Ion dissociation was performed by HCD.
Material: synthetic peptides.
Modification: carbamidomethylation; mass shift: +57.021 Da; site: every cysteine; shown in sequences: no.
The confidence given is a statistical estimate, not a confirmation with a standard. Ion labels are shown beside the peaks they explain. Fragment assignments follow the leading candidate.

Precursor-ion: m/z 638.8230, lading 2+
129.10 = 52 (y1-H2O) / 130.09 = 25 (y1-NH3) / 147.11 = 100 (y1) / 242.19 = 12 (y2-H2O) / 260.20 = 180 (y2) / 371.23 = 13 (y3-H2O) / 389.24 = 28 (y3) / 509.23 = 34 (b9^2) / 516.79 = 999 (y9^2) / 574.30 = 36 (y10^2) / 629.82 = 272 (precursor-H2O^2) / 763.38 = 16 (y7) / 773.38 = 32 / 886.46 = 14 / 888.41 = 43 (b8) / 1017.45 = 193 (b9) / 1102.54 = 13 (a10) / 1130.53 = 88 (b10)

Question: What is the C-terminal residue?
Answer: Lysine, symbol K.

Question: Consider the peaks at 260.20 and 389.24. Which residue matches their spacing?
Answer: The two peaks differ by 129.04; this matches glutamate (E), residue mass 129.04.

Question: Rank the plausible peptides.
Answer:
  EDLRSASEELK	high

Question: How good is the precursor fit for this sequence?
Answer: The expected m/z is 638.8226, making the error +0.6 ppm.